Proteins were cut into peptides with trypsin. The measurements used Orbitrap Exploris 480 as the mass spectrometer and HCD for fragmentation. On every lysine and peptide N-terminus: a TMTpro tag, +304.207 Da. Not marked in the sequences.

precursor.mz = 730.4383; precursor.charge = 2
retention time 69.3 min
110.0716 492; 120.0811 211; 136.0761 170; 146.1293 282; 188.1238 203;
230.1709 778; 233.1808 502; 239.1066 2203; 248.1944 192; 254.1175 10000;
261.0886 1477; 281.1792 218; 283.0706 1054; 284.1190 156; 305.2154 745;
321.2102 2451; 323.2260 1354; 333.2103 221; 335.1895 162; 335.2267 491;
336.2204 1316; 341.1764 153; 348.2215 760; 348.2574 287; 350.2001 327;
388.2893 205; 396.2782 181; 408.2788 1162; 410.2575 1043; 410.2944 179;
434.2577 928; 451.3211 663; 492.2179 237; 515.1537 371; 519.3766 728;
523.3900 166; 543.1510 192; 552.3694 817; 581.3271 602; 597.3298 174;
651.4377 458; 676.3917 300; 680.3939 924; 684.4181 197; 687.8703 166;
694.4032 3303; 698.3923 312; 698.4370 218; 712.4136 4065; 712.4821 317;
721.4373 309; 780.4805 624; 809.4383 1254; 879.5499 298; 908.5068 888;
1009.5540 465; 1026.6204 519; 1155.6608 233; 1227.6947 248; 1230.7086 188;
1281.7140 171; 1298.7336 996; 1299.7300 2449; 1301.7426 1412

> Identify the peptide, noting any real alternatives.
  EFVEVTK (99%)

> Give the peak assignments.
{"y1": 451.3211, "y2": 552.3694, "y3": 651.4377, "y4": 780.4805, "y5": 879.5499, "y6": 1026.6204, "b1": 434.2577, "b2": 581.3271, "b3": 680.3939, "b4": 809.4383, "b5": 908.5068, "b6": 1009.5540, "prec-H2O^2": 721.4373, "F immonium": 120.0811, "intact tag": 305.2154}

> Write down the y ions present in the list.
y1, y2, y3, y4, y5 and y6.

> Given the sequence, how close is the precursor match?
The deviation from the calculated m/z of 730.4362 is +2.8 ppm.

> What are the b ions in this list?
b1, b2, b3, b4, b5 and b6.

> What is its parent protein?
Albumin (ALB, P02769, Bos taurus), residues 250 to 256.